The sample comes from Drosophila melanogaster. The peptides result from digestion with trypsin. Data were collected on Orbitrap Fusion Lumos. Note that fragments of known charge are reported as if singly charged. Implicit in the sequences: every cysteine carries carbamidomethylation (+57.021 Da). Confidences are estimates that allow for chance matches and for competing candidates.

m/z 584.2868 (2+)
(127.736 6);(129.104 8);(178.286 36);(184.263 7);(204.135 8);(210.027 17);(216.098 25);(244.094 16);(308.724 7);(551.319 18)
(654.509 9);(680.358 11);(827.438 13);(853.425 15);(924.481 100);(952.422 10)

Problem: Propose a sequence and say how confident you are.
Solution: NEPFEFSLGK [almost certain]

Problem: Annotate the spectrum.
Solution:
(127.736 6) ?;(129.104 8) y1-H2O;(178.286 36) ?;(184.263 7) ?;(204.135 8) y2;(210.027 17) ?;(216.098 25) a2;(244.094 16) b2;(308.724 7) ?;(551.319 18) y5
(654.509 9) ?;(680.358 11) y6;(827.438 13) y7;(853.425 15) ?;(924.481 100) y8;(952.422 10) ?

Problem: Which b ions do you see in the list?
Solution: b2.

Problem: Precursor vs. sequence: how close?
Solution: The theoretical value, m/z 584.2877, yields a relative error of -1.5 ppm.